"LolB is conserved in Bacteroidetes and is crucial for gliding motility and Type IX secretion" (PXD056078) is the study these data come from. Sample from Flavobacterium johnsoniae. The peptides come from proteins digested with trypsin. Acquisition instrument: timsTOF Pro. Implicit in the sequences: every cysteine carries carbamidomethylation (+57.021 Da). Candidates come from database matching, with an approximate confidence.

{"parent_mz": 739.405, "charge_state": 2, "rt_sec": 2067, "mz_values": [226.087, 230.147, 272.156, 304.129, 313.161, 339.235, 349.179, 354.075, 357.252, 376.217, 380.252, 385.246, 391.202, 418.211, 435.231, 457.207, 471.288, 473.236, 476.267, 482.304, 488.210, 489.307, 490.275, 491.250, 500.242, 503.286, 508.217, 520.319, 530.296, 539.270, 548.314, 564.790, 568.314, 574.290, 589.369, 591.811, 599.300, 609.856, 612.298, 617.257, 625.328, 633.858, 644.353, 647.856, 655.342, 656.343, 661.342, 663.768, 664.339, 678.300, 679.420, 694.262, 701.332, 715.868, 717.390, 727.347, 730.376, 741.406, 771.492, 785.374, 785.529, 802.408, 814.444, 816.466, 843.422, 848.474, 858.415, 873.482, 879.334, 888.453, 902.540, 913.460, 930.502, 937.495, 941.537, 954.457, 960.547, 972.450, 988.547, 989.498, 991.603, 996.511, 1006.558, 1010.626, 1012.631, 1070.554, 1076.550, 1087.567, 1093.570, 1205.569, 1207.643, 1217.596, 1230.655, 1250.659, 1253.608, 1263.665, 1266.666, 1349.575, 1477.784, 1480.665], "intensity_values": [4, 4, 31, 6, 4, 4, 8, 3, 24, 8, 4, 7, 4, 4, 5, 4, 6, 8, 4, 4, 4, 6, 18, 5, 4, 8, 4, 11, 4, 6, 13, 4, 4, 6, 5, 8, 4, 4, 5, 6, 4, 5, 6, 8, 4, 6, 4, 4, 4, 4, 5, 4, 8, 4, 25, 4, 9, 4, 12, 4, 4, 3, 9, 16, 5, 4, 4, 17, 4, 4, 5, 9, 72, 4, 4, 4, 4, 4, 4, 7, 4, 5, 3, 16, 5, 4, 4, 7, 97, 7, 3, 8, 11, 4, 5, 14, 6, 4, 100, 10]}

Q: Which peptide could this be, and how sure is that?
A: TLGIYGGVNINTQK 99%

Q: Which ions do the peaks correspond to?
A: 376.217 -> y_3 | 717.390 -> y_6 | 816.466 -> y_7 | 873.482 -> y_8 | 930.502 -> y_9 | 1093.570 -> y_10 | 1263.665 -> y_12 | 272.156 -> b_3 | 385.246 -> b_4 | 548.314 -> b_5 | 988.547 -> b_10 | 473.236 -> y_4-NH3 | 913.460 -> y_9-NH3 | 1076.550 -> y_10-NH3 | 530.296 -> b_5-H2O | 644.353 -> b_7-H2O | 357.252 -> a_4 | 960.547 -> a_10

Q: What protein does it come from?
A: ATP-dependent RNA helicase RhlE (SAMN05444388_105196, A0A1M5P2R2), residues 102 to 115 (shared; other genes: 1).